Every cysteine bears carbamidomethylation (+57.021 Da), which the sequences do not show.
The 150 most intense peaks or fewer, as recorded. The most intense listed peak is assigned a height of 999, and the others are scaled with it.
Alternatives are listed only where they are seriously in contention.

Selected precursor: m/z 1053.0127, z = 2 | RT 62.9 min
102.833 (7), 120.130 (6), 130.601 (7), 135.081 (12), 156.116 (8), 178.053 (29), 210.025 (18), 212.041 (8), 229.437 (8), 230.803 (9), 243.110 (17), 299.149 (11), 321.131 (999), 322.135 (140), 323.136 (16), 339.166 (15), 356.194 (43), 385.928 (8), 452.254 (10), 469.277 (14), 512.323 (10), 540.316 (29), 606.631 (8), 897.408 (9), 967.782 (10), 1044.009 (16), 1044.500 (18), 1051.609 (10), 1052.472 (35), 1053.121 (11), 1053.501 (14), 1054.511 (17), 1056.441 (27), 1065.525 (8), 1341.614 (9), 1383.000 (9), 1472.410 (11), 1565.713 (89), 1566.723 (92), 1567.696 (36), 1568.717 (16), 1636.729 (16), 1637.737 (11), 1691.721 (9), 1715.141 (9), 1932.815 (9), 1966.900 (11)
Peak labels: b2 243.110 | b3-NH3 339.166 | b3 356.194 | b4-NH3 452.254 | b4 469.277 | a5 512.323 | b5 540.316 | p-H2O++ 1044.009 | y9 1056.441 | y14 1565.713 | y14 isotope 1566.723
Sequence: QNLLAPQNAVSSEETNDFK
Probability correct: 0.90
Molecular formula: C89H141N25O34; Calculated mass: 2104.0073 Da; Precursor error: +1.7 ppm; Explained intensity: 19%; Bonds covered: 5 of 18; Protein match: Osteopontin (SPP1, P10451); Location: 52-70; Measured neutral mass: 2104.011 Da; Residues whose order the peaks leave open: Q1-N2, P6-V10, S11-K19

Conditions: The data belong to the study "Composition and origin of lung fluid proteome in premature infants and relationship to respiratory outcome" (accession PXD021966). Origin (species): Homo sapiens. Enzymatic digestion was performed using trypsin. Spectra were acquired by HCD fragmentation; the instrument was Q Exactive.